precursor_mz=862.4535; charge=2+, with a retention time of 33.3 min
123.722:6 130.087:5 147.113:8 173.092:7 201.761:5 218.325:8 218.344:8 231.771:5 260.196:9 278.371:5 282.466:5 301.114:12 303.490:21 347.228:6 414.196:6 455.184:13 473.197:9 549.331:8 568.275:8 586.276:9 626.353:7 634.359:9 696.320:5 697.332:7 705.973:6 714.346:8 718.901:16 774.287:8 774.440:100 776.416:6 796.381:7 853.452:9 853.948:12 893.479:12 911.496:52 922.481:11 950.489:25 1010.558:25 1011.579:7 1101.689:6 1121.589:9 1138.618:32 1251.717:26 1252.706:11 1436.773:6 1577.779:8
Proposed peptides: {"TADGQLQVHPQTTSLK": "firm"}
Modifications: none; Elemental formula: C73H122N22O26; Calculated mass: 1722.8901 Da; Precursor error: +1.4 ppm; Matched intensity: 74%; Bonds covered: 11 of 15; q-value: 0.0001; Protein's organism: Drosophila melanogaster; Measured neutral mass: 1722.892 Da
Matched peaks:
147.11  y1+ +K
260.20  y2+ +L
347.23  y3+ +S
549.33  y5+ +TT
774.44  y7+ +PQ
911.50  y8+ +H
1010.56  y9+ +V
1138.62  y10+ +Q
1251.72  y11+ +L
626.35  y11++
1436.77  y13+ +GQ
718.90  y13++
776.42  y14++ +D
173.09  b2+ +TA
473.20  b5+ +DGQ
586.28  b6+ +L
714.35  b7+ +Q
1577.78  b15+
130.09  y1-NH3+
893.48  y8-H2O+
1121.59  y10-NH3+
455.18  b5-H2O+
568.28  b6-H2O+
696.32  b7-H2O+
796.38  b8-NH3+
853.45  prec-H2O++
853.95  prec-NH3++
301.11  internal DGQ
414.20  internal DGQL

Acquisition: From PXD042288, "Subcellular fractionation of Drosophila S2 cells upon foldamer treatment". The sample is from Drosophila melanogaster. Recorded for this sample: material: cultured cells; medium: Schneider's Drosophila medium; time: 48 h. Digestion of the proteins employed trypsin. Spectra from Q Exactive HF, fragmentation method HCD.